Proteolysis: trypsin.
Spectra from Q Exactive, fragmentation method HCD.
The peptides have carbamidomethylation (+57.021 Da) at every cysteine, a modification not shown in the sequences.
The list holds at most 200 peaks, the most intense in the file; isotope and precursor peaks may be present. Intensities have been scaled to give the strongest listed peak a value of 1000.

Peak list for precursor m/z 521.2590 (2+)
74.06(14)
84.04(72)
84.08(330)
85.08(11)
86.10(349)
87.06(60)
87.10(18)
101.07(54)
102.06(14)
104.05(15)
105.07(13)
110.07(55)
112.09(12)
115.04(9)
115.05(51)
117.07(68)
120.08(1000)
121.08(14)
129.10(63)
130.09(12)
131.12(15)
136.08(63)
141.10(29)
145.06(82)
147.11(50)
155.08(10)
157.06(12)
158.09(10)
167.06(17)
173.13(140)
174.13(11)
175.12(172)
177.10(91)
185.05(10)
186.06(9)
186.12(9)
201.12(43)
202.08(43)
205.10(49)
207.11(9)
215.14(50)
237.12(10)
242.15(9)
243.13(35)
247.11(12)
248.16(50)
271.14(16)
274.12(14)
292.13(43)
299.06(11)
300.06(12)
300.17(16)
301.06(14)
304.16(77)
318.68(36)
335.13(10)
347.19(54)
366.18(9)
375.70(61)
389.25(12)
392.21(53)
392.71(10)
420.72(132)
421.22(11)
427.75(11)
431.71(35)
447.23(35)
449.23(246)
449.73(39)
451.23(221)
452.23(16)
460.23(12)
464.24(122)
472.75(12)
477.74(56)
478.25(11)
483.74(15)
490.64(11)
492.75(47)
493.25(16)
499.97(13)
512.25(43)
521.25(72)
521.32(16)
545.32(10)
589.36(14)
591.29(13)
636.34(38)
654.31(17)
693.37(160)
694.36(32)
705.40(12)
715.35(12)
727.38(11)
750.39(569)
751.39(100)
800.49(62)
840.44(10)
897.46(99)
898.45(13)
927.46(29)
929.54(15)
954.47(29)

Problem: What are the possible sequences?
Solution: SGFGK[+114.0429]FER (99%)

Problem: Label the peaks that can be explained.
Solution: 84.04 is Imm-E-H2O, 102.06 is Imm-E, 112.09 is Imm-R-NH3, 117.07 is a2, 120.08 is Imm-F, 121.08 is Imm-F isotope, 145.06 is b2, 158.09 is y1-NH3, 175.12 is y1, 177.10 is int. GF-CO, 205.10 is int. GF, 274.12 is b3-H2O, 292.13 is b3, 300.17 is int. GK[+114.0429], 304.16 is y2, 347.19 is y4++, 375.70 is y5++, 447.23 is int. FGK[+114.0429], 449.23 is y6++, 449.73 is y6++ isotope, 451.23 is y3, 452.23 is y3 isotope, 477.74 is y7++, 478.25 is y7++ isotope, 512.25 is p-H2O++, 591.29 is b5, 693.37 is y4, 750.39 is y5, 751.39 is y5 isotope, 897.46 is y6, 954.47 is y7

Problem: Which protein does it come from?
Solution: Putative ATP-dependent RNA helicase Pl10 (D1Pas1, P16381), residues 113 to 120; number of other genes with the same peptide: 1.

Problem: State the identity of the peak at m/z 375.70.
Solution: At m/z 375.70 the ion is y5++, which denotes the last 5 residues (GKFER), charge 2+.

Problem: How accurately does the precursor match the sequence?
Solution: Calculation gives m/z 521.2592, hence an error of -0.5 ppm.